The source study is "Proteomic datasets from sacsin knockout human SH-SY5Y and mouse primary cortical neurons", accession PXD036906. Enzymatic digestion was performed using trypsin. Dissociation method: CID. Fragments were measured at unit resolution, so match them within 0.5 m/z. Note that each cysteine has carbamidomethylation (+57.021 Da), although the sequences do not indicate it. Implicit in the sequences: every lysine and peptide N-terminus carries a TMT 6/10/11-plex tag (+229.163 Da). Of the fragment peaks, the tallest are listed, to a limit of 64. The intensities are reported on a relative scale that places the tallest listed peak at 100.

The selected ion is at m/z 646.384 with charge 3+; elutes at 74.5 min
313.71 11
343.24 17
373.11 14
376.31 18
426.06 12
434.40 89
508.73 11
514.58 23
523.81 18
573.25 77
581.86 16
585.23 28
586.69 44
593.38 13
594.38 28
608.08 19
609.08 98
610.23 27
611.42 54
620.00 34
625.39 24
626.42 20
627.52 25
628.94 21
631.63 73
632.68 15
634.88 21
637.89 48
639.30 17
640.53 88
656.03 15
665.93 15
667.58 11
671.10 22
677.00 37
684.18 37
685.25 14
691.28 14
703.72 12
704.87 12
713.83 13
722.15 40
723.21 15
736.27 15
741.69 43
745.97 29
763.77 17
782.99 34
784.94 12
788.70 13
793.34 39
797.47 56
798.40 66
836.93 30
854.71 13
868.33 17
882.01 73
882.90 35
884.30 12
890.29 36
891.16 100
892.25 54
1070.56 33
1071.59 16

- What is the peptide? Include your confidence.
  1. LLEVLSGEQLPRPTR, firm

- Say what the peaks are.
  373.11 (y3) | 313.71 (y5++) | 434.40 (y7++) | 627.52 (y11++) | 677.00 (y12++) | 741.69 (y13++) | 798.40 (y14++) | 343.24 (b1) | 585.23 (b3) | 797.47 (b5) | 1070.56 (b8) | 704.87 (b11++) | 782.99 (b12++) | 882.01 (b14++) | 640.53 (precursor-H2O+++) | 1071.59 (b8 13C)

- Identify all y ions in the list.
  y3, y5, y7, y11, y12, y13 and y14.

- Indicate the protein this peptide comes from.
  Spectrin beta chain (Sptbn4, Q8VIE5), residues 99 to 113.

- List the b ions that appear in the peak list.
  b1, b3, b5, b8, b11, b12 and b14.